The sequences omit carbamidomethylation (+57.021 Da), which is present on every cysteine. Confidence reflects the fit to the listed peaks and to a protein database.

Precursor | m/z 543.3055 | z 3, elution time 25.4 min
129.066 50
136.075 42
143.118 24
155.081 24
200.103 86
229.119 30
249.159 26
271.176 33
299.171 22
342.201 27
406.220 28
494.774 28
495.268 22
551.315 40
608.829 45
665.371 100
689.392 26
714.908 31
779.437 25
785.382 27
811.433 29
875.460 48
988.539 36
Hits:
#1 AGAVIDILADKEGTVR - 99%
Molecular formula: C70H122N20O24
Precursor error: +0.4 ppm
Bonds covered: 8 of 15
Order taken from the database: A1-G2, A9-D10, K11-R16
Peak labels: 129.066 b2, 200.103 b3, 229.119 int. ID, 271.176 a4, 299.171 b4, 342.201 int. IDI, 494.774 y9++, 551.315 y10++, 608.829 y11++, 665.371 y12++, 689.392 y6, 714.908 y13++, 875.460 y8, 988.539 y9

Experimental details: Protein digestion was performed with trypsin. Instrument for these spectra: Orbitrap Astral.